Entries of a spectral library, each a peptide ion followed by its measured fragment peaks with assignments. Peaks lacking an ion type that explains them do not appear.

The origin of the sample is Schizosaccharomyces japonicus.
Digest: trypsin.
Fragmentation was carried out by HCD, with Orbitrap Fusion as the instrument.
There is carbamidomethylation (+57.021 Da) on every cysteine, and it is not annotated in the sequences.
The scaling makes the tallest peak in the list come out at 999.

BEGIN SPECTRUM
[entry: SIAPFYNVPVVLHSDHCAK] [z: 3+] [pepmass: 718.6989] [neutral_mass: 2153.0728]
(628.647, 999) <y16^3 iso1>
(819.906, 871) <y14^2>
(628.314, 755) <y16^3>
(631.819, 659) <y11^2>
(1262.626, 615) <y11>
(941.967, 479) <y16^2>
(893.441, 374) <y15^2>
(201.123, 333) <b2>
(652.327, 323) <y17^3 iso1>
(621.303, 320) <PFYNV internal>
(738.374, 315) <y13^2>
(173.128, 295) <a2>
(854.357, 285) <y7>
(651.992, 230) <y17^3>
(977.482, 197) <y17^2>
(217.133, 167) <PF-CO internal>
(967.435, 162) <y8>
(681.357, 160) <y12^2>
(522.233, 157) <PFYN internal>
(245.128, 151) <PF internal>
(515.240, 136) <y4>
(1066.509, 107) <y9>
(272.160, 96) <b3>
(408.192, 93) <PFY internal>
(425.182, 87) <FYN internal>
(427.678, 86) <y7^2>
(884.430, 86) <y15-H2O^2>
(933.444, 71) <y16-NH3^2>
(169.096, 70) <AP internal>
(136.075, 68) <imm Y>
(533.760, 64) <y9^2>
(278.114, 62) <YN internal>
(810.904, 54) <y14-H2O^2>
(968.985, 51) <b17^2>
(479.229, 42) <APFY internal>
(377.184, 41) <YNV internal>
(316.166, 39) <APF internal>
(630.267, 39) <y5>
(147.113, 33) <y1>
END SPECTRUM
Assignment confidence: very high, 99%